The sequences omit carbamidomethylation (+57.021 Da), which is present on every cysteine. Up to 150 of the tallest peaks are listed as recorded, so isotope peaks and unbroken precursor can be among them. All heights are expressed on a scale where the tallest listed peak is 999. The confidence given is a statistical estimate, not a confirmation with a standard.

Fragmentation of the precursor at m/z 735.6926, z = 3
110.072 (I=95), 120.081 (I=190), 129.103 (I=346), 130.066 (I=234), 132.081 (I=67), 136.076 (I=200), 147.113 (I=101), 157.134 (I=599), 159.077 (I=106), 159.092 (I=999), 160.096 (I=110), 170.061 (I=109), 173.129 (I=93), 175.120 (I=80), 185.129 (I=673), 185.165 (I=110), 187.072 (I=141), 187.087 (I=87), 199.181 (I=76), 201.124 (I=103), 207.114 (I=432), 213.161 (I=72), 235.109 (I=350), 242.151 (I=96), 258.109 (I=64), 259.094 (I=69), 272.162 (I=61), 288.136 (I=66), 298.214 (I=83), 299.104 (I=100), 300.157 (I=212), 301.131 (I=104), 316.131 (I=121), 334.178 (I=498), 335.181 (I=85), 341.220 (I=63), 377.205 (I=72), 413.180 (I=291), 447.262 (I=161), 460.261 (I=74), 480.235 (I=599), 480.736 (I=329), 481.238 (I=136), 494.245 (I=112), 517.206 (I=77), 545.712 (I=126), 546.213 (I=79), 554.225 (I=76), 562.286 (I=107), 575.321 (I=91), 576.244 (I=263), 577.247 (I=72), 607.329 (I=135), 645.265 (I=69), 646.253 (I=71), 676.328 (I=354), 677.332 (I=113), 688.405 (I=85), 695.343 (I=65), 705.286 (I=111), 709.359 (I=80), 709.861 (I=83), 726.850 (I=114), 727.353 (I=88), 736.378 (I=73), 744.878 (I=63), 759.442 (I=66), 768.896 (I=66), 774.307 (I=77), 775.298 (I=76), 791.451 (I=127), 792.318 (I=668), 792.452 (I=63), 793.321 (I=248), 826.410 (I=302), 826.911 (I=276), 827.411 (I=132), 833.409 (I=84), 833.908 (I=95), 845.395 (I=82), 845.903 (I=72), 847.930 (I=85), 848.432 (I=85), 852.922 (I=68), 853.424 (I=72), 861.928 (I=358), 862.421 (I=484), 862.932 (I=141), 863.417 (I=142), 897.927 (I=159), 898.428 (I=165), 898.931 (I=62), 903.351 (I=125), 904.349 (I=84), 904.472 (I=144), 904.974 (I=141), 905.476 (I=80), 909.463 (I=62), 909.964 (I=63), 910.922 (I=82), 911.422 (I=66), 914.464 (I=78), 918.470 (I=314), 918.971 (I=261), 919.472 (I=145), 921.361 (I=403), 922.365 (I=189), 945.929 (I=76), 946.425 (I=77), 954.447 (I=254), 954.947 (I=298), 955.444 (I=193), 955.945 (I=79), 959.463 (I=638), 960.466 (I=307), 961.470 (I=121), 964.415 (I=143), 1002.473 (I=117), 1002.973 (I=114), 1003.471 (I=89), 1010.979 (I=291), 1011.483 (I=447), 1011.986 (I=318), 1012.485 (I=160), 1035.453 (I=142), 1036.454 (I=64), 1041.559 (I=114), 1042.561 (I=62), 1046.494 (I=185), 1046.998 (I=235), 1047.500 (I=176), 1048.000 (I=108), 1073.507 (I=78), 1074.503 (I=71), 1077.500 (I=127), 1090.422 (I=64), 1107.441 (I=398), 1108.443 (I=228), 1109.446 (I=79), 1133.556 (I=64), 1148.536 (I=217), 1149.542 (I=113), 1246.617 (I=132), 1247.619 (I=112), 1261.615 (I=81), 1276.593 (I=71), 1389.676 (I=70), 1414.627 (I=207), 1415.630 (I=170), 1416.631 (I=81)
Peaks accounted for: y1 +K 147.113, y3 +TE 377.205, y5 +NA 562.286, y6 +N 676.328, y8 +PW 959.463, y8^2 480.235, y9 +N 1073.507, y12 +PED 1414.627, y14^2 +KF 845.395, y15^2 +M 910.922, y17^2 +LS 1010.979, y18^2 +A 1046.494, b2 +IA 185.129, b3 +L 298.214, b7 791.451, b11 1246.617, y1-H2O 129.103, y16-NH3^2 945.929, y17-NH3^2 1002.473, a2 157.134, int ALS 272.162, int LSMK 460.261, int SMKF 494.245, F immonium 120.081, W immonium 159.092, W immonium isotope 160.096, y8^2 isotope 480.736, y8^2 2nd isotope 481.238, y6 isotope 677.332, b7 isotope 792.452, y14^2 isotope 845.903, y15^2 isotope 911.422, y16-NH3^2 isotope 946.425, y8 isotope 960.466, y8 2nd isotope 961.470, y17-NH3^2 isotope 1002.973, y17-NH3^2 2nd isotope 1003.471, y17^2 isotope 1011.483, y17^2 2nd isotope 1011.986, y17^2 3rd isotope 1012.485, y18^2 isotope 1046.998, y18^2 2nd isotope 1047.500, y18^2 3rd isotope 1048.000, y9 isotope 1074.503, b11 isotope 1247.619, y12 isotope 1415.630, y12 2nd isotope 1416.631
Plausible peptides: {"IALSMKFPEDNPWNNATEK": 0.99}
PTMs: none
Theoretical neutral mass: 2204.0572 Da
Error: -0.6 ppm
Explained intensity: 40%
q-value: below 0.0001
Neutral mass: 2204.056 Da
Stretches of unproven order: K6-F7, P8-D10, P12-W13, N15-A16, T17-E18

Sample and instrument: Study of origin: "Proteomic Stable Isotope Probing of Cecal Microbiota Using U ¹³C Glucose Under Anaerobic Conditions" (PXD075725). The digesting enzyme was trypsin. Spectra were acquired by HCD fragmentation; the instrument was Orbitrap Fusion Lumos.